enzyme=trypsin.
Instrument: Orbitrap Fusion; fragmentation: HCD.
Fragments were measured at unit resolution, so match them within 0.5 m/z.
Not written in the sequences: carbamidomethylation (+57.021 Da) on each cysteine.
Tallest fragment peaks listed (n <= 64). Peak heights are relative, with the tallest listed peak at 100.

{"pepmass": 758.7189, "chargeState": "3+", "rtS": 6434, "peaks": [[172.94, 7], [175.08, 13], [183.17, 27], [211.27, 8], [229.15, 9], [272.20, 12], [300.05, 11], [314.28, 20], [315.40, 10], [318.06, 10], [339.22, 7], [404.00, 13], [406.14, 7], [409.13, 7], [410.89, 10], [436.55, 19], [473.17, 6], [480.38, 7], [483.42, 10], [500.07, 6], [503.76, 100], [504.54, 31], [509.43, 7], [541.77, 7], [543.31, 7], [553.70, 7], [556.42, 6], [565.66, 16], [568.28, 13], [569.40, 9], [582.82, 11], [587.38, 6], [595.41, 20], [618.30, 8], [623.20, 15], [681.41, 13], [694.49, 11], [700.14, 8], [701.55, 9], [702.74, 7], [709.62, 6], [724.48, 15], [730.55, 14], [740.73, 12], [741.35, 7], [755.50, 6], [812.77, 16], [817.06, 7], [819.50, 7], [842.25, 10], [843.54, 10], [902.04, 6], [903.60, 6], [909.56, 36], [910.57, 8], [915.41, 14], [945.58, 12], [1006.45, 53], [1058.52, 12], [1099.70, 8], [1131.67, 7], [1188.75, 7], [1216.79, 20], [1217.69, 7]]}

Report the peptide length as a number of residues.
The peptide has 21 residues.

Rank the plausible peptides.
GELFGAGNAQLPLPPMLMFDR
ID confidence: confident

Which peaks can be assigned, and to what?
175.08 (y1) | 272.20 (a3 or y2-18) | 300.05 (b3) | 473.17 (b10^2) | 503.76 (y8^2) | 568.28 (y4) | 681.41 (y5) | 909.56 (y7) | 910.57 (y7 13C) | 945.58 (b10) | 1006.45 (y8) | 1058.52 (b11) | 1216.79 (y10) | 1217.69 (y10 13C)

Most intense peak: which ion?
m/z 503.76 = y8^2; the last 8 residues (PPMLMFDR), charge 2+.